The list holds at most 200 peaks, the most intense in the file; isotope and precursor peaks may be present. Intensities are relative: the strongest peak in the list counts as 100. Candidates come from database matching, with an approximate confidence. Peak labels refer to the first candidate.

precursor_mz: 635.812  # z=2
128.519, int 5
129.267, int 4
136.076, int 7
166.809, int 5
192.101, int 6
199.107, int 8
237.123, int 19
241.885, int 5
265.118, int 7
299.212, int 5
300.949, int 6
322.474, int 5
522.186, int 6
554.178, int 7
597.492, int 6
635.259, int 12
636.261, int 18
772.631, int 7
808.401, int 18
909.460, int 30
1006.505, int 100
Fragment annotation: 808.401 y8, 909.460 y9 +T, 1006.505 y10 +P, 265.118 b2 +YT, 237.123 a2, 199.107 internal TP, 136.076 imm(Y)
Interpretation: YTPTGSTVSTEK [90%]
Molecular formula: C54H87N13O22; Calculated mass: 1269.6089 Da; Intensity explained: 66%; Backbone bonds with an ion: 3 of 11; Residues the ladder does not order: Y1-T2, G5-K12

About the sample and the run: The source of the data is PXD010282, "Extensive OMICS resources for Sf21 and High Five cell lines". Species in the dataset: Spodoptera frugiperda and Trichoplusia ni. Experimental condition: strain: High Five; material: cells; extract: tryptic peptides, high pH reversed-phase prefractionated; method: MaxQuant Andromeda peak list, HCD FTMS. Proteolysis was carried out with trypsin. These are deconvoluted peaks, so an ion of higher charge, the precursor included, can appear at its 1+ m/z.